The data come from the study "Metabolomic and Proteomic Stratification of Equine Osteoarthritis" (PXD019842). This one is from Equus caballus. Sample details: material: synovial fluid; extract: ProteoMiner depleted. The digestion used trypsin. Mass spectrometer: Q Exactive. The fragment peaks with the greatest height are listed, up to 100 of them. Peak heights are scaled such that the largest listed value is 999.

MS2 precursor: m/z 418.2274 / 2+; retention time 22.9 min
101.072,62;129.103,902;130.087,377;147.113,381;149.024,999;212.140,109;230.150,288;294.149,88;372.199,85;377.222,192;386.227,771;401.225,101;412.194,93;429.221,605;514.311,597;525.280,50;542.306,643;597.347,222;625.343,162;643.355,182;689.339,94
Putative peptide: RSQGLM(ox)K (prob. 99%)
PTMs: oxidation on M6 | Cleavages seen: 4 of 6 | Protein match: Inter-alpha-trypsin inhibitor heavy chain 4 (ITIH4, A0A3Q2H3F6) | Species: Equus caballus | Observed mass: 834.440 Da | Residues the ladder does not order: R1-Q3
Peak identities: 129.103: y1-H2O, 386.227: p-CH4SO²⁺, 542.306: b5, 429.221: b4, 514.311: a5, 147.113: y1, 130.087: y1-NH3, 230.150: y2-CH4SO, 625.343: b6-CH4SO, 401.225: a4, 689.339: b6, 412.194: b4-NH3, 294.149: y2, 372.199: b3, 101.072: Imm-Q, 525.280: b5-NH3